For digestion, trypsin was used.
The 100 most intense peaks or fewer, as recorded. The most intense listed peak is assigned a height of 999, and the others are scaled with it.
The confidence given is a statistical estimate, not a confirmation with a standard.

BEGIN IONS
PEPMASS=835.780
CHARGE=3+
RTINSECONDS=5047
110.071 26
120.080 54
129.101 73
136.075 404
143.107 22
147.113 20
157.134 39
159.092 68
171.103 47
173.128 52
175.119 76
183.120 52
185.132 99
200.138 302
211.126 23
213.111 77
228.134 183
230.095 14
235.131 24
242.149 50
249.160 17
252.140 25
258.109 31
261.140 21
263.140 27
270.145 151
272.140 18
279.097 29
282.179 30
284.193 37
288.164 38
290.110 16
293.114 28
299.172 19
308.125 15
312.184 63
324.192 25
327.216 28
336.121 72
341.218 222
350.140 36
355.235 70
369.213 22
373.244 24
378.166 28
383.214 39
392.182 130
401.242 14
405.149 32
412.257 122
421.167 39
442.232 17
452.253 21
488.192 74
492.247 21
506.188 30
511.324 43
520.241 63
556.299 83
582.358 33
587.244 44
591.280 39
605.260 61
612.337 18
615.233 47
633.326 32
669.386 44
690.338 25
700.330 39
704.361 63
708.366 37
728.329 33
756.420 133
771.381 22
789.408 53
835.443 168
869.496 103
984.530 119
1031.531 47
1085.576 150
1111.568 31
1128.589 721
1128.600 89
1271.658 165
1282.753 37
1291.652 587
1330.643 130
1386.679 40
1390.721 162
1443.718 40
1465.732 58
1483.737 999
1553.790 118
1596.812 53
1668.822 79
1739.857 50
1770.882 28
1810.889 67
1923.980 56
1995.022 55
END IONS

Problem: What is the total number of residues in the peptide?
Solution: The peptide is 22 residues long.

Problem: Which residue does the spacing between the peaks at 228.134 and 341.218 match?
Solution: A residue mass of 113.084, that of leucine or isoleucine (L/I), matches the observed gap of 113.084.

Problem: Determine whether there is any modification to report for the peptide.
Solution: No reportable modification.

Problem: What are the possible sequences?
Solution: NLLAVAIAADYVYPEIEELKDR
How sure: 0.99

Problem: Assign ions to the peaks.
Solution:
136.075 imm Y
175.119 y1
200.138 a2
228.134 b2
242.149 int. AVA
258.109 int. AAD
263.140 int. YV
272.140 y2-18
279.097 int. DY
324.192 b3-17
341.218 b3
355.235 int. LAVA
378.166 int. DYV
412.257 b4
511.324 b5
582.358 b6
789.408 y6
1031.531 y8
1111.568 y9-17
1128.589 y9
1291.652 y10
1390.721 y11
1553.790 y12
1668.822 y13
1739.857 y14
1810.889 y15
1923.980 y16
1995.022 y17

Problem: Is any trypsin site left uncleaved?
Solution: Missed sites: 1, after K20.

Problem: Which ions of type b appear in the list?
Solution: b2, b3, b4, b5 and b6.

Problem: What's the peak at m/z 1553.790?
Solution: At m/z 1553.790: y12, corresponding to the last 12 residues (YVYPEIEELKDR), charge 1+.

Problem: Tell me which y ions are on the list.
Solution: y1, y6, y8, y9, y10, y11, y12, y13, y14, y15, y16 and y17.